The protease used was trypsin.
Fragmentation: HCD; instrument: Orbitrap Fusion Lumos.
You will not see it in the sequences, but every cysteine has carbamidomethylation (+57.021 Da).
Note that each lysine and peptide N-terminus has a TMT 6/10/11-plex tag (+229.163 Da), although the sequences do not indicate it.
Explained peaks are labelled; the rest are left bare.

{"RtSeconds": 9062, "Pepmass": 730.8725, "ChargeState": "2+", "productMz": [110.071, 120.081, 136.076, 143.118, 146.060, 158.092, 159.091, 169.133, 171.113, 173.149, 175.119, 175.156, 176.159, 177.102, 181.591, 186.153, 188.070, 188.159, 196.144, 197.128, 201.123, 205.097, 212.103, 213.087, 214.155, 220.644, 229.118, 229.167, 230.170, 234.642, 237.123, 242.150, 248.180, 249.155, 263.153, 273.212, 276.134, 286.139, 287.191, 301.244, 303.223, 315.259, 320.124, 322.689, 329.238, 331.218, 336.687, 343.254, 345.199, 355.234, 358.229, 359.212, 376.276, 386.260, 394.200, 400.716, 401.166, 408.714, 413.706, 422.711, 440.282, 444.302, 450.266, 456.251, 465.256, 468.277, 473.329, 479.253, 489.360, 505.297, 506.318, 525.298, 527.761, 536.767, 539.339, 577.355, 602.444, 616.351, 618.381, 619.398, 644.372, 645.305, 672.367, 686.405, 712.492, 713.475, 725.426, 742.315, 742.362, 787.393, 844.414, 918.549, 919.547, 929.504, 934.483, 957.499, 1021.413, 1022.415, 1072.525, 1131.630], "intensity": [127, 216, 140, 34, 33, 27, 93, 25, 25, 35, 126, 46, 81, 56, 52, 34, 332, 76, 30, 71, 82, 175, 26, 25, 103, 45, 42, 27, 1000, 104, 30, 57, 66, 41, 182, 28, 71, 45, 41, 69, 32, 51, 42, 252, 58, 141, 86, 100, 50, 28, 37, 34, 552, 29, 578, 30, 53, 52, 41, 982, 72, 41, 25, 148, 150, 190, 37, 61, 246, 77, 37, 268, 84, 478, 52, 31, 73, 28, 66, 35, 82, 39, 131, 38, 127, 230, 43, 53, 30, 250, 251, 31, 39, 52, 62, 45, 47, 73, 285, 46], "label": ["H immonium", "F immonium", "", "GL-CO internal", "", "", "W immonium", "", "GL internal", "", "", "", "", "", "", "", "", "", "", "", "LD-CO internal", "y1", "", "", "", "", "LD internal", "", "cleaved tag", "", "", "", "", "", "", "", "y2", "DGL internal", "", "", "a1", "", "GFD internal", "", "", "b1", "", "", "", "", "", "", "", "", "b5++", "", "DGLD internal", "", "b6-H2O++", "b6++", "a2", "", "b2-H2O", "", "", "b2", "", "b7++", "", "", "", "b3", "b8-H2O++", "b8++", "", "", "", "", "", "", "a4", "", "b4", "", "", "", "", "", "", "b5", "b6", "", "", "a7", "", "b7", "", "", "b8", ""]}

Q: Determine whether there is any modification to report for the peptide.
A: None to report.

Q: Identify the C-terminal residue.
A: Tryptophan (W).

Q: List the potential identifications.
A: THGFDGLDLAW - 99%

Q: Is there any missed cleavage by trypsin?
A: None present.

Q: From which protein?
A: Chitinase-3-like protein 1 (CHI3L1, Q29411), residues 129 to 139 (shared; other genes: 8).